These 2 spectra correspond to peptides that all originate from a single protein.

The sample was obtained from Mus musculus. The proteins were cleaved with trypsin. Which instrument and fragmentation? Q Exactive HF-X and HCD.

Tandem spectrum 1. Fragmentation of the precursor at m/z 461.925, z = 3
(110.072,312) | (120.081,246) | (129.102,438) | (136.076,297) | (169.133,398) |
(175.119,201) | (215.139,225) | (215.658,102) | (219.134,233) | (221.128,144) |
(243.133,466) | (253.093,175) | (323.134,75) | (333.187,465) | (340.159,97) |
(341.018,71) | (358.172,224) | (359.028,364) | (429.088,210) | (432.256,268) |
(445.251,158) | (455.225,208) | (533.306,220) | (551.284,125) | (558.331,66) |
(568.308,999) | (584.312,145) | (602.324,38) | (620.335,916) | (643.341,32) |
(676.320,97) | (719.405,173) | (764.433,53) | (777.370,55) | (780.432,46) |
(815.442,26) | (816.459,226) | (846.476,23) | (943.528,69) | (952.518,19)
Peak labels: 175.119 is y1; 333.187 is y3; 340.159 is b3-18; 358.172 is b3; 432.256 is y4; 455.225 is b4; 533.306 is y5; 551.284 is b5-17; 568.308 is b5; 602.324 is y6-18; 620.335 is y6; 719.405 is y7; 764.433 is b7; 816.459 is y8; 952.518 is b9
Sequence: KNDPLPVSTVGTR (confidence 99%)

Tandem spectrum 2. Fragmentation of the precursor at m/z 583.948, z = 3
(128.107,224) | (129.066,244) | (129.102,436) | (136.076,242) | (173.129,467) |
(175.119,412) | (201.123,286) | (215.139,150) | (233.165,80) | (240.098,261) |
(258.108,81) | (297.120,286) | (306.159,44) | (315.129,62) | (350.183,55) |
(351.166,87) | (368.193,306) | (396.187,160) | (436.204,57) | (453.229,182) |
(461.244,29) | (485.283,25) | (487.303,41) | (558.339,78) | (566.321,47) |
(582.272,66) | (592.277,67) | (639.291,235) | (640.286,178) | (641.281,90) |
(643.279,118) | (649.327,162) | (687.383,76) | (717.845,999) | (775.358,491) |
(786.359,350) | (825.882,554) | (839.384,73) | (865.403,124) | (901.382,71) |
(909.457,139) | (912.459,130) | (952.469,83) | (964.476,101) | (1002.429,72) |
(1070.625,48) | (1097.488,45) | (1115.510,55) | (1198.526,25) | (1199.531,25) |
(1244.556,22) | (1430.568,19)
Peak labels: 136.076 is Imm-Y; 173.129 is a2; 175.119 is y1; 201.123 is b2; 215.139 is internal-IT; 306.159 is y2; 436.204 is y3-17; 453.229 is y3; 582.272 is y4; 639.291 is y5; 717.845 is y11^2; 775.358 is y12^2; 786.359 is y6; 825.882 is y13^2; 901.382 is y7; 964.476 is b8; 1002.429 is y8; 1115.510 is y9
Sequence: VTDYRITDFGEFMR (confidence 99%)

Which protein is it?
Integrator complex subunit 13 (IntS13, Q8QZV7).

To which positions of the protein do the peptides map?
VTDYRITDFGEFMR (410-423), KNDPLPVSTVGTR (507-519).

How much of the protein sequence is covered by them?
Sequence coverage: 27/732 residues, 4%.